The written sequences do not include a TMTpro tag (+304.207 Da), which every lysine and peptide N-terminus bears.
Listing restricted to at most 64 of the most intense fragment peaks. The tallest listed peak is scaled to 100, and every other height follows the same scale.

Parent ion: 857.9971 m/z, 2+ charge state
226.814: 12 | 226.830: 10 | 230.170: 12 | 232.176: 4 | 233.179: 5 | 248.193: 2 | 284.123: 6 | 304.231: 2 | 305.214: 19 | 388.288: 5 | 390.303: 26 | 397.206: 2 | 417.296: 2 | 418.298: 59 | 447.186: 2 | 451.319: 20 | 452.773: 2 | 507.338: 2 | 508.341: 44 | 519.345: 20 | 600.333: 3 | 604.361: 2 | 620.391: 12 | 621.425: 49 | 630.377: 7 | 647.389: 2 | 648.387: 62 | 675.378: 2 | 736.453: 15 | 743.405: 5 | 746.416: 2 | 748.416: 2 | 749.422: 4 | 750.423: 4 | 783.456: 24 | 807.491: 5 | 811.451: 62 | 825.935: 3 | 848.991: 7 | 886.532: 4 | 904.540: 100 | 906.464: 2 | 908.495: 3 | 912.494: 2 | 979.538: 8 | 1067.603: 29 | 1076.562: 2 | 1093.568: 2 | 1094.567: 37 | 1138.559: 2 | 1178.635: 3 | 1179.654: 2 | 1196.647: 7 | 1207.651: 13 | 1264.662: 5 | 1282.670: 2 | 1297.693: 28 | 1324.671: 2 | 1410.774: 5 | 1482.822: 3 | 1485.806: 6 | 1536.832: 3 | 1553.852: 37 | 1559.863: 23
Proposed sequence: ITEYPADIGK (prob. 99%)
PTMs: only the fixed ones | Formula: C66[13C]14H129N13[15N]4O23 | Monoisotopic mass: 1713.9798 Da | Precursor error: -0.1 ppm | Protein: Uncharacterized conserved (Bd1075, Q6MNZ7) | Residues: 74-83 | Species: Bdellovibrio bacteriovorus
Assigned peaks: y1 (451.32), y2 (508.34), y3 (621.43), y4 (736.45), y5 (807.49), y6 (904.54), y6^2 (452.77), y7 (1067.60), y8 (1196.65), y9 (1297.69), b1 (418.30), b2 (519.35), b3 (648.39), b4 (811.45), b5 (908.50), b6 (979.54), b7 (1094.57), b8 (1207.65), b9 (1264.66), y6-H2O (886.53), y8-H2O (1178.64), b3-H2O (630.38), b7-H2O (1076.56), a1 (390.30), a3 (620.39), a4 (783.46), a8 (1179.65), p-H2O^2 (848.99), int PAD (284.12), int PADI (397.21), int YPAD (447.19), tag ion (305.21)

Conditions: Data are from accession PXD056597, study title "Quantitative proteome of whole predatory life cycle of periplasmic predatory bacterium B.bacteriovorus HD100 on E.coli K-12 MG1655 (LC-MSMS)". Derived from Bdellovibrio bacteriovorus HD100. Recorded for this sample: strain: HD100 and K-12 MG1655; material: cell pellet; genotype: wild type; medium: Ca/HEPES buffer. Enzyme: trypsin. Instrument of acquisition: Orbitrap Fusion Lumos.